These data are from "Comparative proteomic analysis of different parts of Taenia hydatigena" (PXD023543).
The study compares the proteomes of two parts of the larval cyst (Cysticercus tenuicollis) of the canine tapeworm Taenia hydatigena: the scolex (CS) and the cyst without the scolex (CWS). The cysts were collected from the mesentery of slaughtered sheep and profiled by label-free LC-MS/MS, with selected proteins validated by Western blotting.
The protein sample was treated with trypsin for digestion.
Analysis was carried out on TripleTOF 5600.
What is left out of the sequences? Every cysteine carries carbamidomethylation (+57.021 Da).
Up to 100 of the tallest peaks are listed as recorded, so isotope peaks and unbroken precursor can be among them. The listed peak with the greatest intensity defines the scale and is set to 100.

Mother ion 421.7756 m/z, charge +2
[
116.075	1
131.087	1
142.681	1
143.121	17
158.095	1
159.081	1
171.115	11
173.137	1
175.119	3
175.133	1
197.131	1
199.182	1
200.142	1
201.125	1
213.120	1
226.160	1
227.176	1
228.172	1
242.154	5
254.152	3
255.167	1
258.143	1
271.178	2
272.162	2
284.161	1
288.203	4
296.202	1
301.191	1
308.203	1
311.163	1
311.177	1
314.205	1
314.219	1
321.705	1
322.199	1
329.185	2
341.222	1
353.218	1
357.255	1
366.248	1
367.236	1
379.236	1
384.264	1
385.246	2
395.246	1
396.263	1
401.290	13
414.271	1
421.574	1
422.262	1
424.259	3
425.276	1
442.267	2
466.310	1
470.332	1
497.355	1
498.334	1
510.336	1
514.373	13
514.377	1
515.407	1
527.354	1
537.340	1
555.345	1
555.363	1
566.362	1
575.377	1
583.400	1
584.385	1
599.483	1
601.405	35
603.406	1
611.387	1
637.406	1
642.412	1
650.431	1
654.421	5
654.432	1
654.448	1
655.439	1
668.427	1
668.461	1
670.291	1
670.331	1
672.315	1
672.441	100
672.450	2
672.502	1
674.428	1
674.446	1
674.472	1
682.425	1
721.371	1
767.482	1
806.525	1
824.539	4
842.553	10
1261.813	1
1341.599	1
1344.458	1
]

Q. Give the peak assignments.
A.
- 175.119: y(1)
- 288.203: y(2)
- 401.290: y(3)
- 514.373: y(4)
- 601.405: y(5)
- 672.441: y(6)
- 171.115: b(2)
- 242.154: b(3)
- 329.185: b(4)
- 442.267: b(5)
- 555.345: b(6)
- 668.427: b(7)
- 158.095: y(1)-NH3
- 271.178: y(2)-NH3
- 384.264: y(3)-NH3
- 497.355: y(4)-NH3
- 583.400: y(5)-H2O
- 584.385: y(5)-NH3
- 654.421: y(6)-H2O
- 311.177: b(4)-H2O
- 424.259: b(5)-H2O
- 537.340: b(6)-H2O
- 650.431: b(7)-H2O
- 143.121: a(2)
- 414.271: a(5)
- 527.354: a(6)
- 842.553: precursor
- 199.182: int LL-CO
- 201.125: int SL
- 227.176: int LL
- 254.152: int IAS-H2O
- 272.162: int IAS
- 385.246: int IASL

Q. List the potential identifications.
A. GIASLLIR
Confidence in the match: almost certain

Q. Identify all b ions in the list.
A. b2, b3, b4, b5, b6 and b7.

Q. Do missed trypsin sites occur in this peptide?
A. The peptide contains none.

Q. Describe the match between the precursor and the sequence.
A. The theoretical m/z is 421.7765, which gives an error of -2.2 ppm.

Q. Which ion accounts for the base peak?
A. You are looking at y(6) at m/z 672.441, which corresponds to the last 6 residues (ASLLIR), charge 1+.